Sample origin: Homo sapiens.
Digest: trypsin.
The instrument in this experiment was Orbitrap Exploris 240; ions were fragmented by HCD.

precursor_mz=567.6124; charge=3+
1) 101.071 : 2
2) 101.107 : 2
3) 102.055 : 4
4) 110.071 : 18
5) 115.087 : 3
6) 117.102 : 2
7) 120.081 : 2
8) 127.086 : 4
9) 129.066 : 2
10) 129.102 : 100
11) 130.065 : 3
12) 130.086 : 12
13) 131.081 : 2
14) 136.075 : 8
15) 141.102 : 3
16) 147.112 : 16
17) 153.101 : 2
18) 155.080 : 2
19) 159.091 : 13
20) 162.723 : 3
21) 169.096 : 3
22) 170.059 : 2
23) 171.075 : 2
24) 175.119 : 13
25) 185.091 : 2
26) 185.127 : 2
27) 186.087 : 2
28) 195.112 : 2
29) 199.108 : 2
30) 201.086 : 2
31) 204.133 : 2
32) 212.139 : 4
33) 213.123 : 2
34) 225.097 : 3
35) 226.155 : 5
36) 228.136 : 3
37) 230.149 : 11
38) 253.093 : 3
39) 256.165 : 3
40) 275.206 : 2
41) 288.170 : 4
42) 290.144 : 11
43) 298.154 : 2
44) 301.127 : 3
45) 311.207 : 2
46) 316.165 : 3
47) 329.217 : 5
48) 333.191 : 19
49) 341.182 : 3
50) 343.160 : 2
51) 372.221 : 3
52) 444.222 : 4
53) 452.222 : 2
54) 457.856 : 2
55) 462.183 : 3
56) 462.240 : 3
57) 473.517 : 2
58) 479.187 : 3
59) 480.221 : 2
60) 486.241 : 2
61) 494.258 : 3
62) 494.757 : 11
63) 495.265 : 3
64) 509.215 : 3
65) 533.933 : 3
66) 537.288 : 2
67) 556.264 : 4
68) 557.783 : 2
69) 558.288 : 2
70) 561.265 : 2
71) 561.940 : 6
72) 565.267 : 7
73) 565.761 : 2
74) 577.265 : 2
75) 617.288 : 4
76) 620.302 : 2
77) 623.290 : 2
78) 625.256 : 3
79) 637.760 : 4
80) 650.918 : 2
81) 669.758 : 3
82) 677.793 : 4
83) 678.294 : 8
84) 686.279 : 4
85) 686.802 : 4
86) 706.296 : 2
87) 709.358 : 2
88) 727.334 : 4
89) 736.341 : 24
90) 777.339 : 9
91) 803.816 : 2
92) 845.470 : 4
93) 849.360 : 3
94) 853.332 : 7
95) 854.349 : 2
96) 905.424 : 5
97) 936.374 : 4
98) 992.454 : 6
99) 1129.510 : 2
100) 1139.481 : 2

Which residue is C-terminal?
Residue: lysine (K).

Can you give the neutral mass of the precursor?
Result 1699.815 Da; calc: (m/z − 1.00728) × 3.

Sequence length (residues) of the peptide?
Length: 14 residues.

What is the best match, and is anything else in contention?
1. TKVQDHSKAEDEWK [firm, 99%]

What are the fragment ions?
101.071  Imm-Q
101.107  Imm-K
102.055  Imm-E
110.071  Imm-H
129.102  y1-H2O
130.086  y1-NH3
147.112  y1
159.091  Imm-W
212.139  b2-H2O
213.123  b2-NH3
230.149  b2
311.207  b3-H2O
316.165  y2-NH3
329.217  b3
333.191  y2
343.160  internal VQD
444.222  y3-H2O
462.240  y3
480.221  internal VQDH
533.933  y13+++
556.264  y9-H2O++
561.940  p-NH3+++
565.267  y9++
577.265  y4
620.302  b11++
677.793  y11-H2O++
678.294  y11-NH3++
686.802  y11++
706.296  y5
709.358  b6
727.334  y12-H2O++
736.341  y12++
777.339  y6
905.424  y7
992.454  y8
1129.510  y9